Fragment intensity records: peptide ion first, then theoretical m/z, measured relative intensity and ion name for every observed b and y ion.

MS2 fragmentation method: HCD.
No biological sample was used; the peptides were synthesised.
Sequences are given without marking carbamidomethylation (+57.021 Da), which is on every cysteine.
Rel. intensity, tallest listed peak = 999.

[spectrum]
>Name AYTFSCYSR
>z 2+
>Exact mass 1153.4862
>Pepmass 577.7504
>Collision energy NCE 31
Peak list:
(175.119, 45) y1; (235.108, 299) b2; (262.151, 50) y2
(336.155, 143) b3; (410.176, 28) y6++; (425.214, 86) y3
(460.700, 16) y7++; (585.245, 178) y4; (672.277, 823) y5
(819.345, 622) y6; (920.393, 999) y7; (1083.456, 20) y8

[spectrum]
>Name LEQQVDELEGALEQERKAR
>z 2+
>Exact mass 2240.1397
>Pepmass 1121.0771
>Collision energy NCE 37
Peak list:
(175.119, 491) y1; (243.134, 285) b2; (246.156, 157) y2
(371.193, 371) b3; (374.251, 240) y3; (499.251, 193) b4
(530.352, 189) y4; (579.323, 293) y10++; (598.320, 72) b5
(643.844, 63) y11++; (700.386, 238) y12++; (713.346, 54) b6
(764.908, 999) y13++; (787.453, 142) y6; (822.421, 142) y14++
(842.389, 54) b7; (1000.014, 139) y17++; (1029.580, 50) y8
(1100.617, 57) y9; (1157.639, 187) y10; (1286.681, 58) y11

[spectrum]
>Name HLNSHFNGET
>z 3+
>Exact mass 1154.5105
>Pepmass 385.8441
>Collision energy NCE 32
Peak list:
(120.066, 136) y1; (251.150, 999) b2; (295.146, 407) b5++
(365.193, 67) b3; (368.680, 148) b6++; (425.701, 253) b7++
(452.225, 248) b4; (454.212, 265) b8++; (589.284, 291) b5
(736.353, 27) b6

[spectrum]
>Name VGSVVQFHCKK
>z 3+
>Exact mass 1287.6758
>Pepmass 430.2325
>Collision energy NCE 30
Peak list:
(147.113, 999) y1; (157.097, 317) b2; (244.129, 94) b3
(275.208, 72) y2; (424.216, 122) y6++; (435.238, 204) y3
(473.750, 120) y7++; (523.284, 94) y8++; (572.297, 85) y4
(595.311, 177) y10++; (847.424, 132) y6

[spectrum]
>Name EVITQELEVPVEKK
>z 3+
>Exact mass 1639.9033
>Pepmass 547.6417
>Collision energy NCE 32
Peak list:
(147.113, 54) y1; (229.118, 143) b2; (275.208, 160) y2
(300.689, 234) y5++; (342.202, 31) b3; (350.224, 27) y6++
(404.250, 80) y3; (443.250, 14) b4; (471.287, 13) y8++
(503.319, 54) y4; (535.808, 41) y9++; (571.309, 34) b5
(599.838, 110) y10++; (600.372, 999) y5; (650.361, 467) y11++
(699.440, 242) y6; (706.903, 151) y12++; (813.435, 27) b7
(828.483, 300) y7; (941.567, 234) y8; (1070.609, 294) y9
(1198.668, 31) y10; (1299.715, 8) y11

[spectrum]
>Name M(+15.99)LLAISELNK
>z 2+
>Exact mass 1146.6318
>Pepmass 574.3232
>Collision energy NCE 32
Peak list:
(147.113, 82) y1; (261.127, 701) b2; (261.156, 311) y2
(352.203, 9) y6++; (374.211, 712) b3; (445.248, 163) b4
(503.282, 100) y4; (558.332, 16) b5; (590.314, 546) y5
(645.364, 10) b6; (703.398, 452) y6; (774.436, 999) y7
(887.520, 799) y8; (1000.604, 100) y9

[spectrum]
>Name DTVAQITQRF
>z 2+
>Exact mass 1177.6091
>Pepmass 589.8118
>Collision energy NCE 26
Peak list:
(166.086, 39) y1; (217.082, 298) b2; (316.150, 425) b3
(322.187, 144) y2; (387.187, 355) b4; (396.722, 75) y6++
(432.240, 76) y7++; (450.246, 187) y3; (481.775, 156) y8++
(507.272, 100) b9++; (515.246, 203) b5; (532.298, 11) y9++
(551.294, 862) y4; (628.330, 139) b6; (664.378, 684) y5
(729.378, 36) b7; (792.436, 772) y6; (857.436, 12) b8
(863.473, 999) y7; (962.542, 165) y8; (1013.537, 17) b9

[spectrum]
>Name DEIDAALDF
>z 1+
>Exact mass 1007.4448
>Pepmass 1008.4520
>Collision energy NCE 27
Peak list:
(166.086, 26) y1; (245.077, 370) b2; (281.113, 143) y2
(358.161, 229) b3; (394.197, 37) y3; (465.234, 31) y4
(473.188, 316) b4; (536.271, 35) y5; (544.225, 488) b5
(615.262, 999) b6; (728.346, 162) b7; (843.373, 43) b8

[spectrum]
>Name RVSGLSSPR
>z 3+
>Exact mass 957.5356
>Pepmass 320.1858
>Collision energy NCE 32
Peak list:
(136.589, 38) y2++; (172.108, 23) b3++; (175.119, 464) y1
(256.177, 36) b2; (272.172, 389) y2; (343.209, 120) b3
(359.204, 187) y3; (400.230, 999) b4; (446.236, 671) y4
(513.314, 119) b5

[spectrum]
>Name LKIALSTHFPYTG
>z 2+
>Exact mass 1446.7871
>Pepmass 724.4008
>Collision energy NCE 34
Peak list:
(177.087, 251) y2; (242.186, 999) b2; (340.150, 88) y3
(355.270, 563) b3; (426.307, 223) b4; (432.769, 106) b8++
(437.203, 577) y4; (455.209, 37) y8++; (506.303, 51) b9++
(539.392, 82) b5; (584.271, 334) y5; (626.424, 30) b6
(636.361, 61) b11++; (667.859, 75) y12++; (721.330, 161) y6
(727.471, 40) b7; (822.378, 75) y7; (864.530, 146) b8
(909.410, 176) y8; (1011.599, 323) b9; (1022.494, 145) y9
(1093.531, 374) y10; (1206.615, 416) y11; (1271.715, 58) b11